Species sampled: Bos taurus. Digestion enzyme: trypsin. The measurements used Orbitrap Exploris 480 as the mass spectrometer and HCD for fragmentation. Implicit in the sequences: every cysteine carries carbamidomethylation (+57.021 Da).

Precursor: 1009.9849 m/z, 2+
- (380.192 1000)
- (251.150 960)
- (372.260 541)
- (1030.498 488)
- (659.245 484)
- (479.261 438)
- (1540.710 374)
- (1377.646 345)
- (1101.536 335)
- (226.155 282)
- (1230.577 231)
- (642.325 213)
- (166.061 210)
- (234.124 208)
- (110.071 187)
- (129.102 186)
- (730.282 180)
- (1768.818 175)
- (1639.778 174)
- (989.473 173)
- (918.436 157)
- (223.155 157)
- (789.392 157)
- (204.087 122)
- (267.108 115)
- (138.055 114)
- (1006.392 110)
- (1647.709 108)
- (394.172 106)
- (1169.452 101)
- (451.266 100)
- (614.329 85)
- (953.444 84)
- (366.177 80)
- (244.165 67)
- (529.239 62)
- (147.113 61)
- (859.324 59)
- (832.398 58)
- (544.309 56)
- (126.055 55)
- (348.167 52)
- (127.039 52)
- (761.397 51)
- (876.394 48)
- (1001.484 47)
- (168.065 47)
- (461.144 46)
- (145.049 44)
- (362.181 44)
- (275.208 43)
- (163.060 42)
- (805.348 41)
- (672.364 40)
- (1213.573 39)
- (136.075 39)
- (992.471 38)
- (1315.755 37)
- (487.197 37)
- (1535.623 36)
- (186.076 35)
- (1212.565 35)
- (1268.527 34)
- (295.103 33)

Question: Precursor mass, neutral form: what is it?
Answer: Multiplying (m/z − 1.00728) by 2 gives a neutral mass of 2017.955 Da.

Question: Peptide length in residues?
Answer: Its length is 17 residues.

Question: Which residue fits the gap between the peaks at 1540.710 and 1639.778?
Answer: A residue mass of 99.068, that of valine (V), matches the observed gap of 99.068.

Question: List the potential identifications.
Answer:
1. LHEVYFEAPTCQGDPKK | 0.99

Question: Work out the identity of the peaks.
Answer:
110.071 → immonium H
129.102 → y1-H2O
136.075 → immonium Y
147.113 → y1
223.155 → a2
226.155 → internal PK
251.150 → b2
267.108 → internal HE
275.208 → y2
348.167 → internal HEV-H2O
362.181 → b3-H2O
366.177 → internal HEV
372.260 → y3
380.192 → b3
451.266 → a4
461.144 → internal CQGD
479.261 → b4
487.197 → internal PTCQ
529.239 → internal HEVY
544.309 → y5
614.329 → a5
642.325 → b5
659.245 → internal PTCQGD
672.364 → y6
761.397 → a6
789.392 → b6
832.398 → y7
876.394 → y15-NH3 2+
918.436 → b7
953.444 → y16 2+
989.473 → b8
1030.498 → y9
1101.536 → y10
1212.565 → y11-H2O
1213.573 → y11-H2O 13C
1230.577 → y11
1377.646 → y12
1540.710 → y13
1639.778 → y14
1647.709 → b14
1768.818 → y15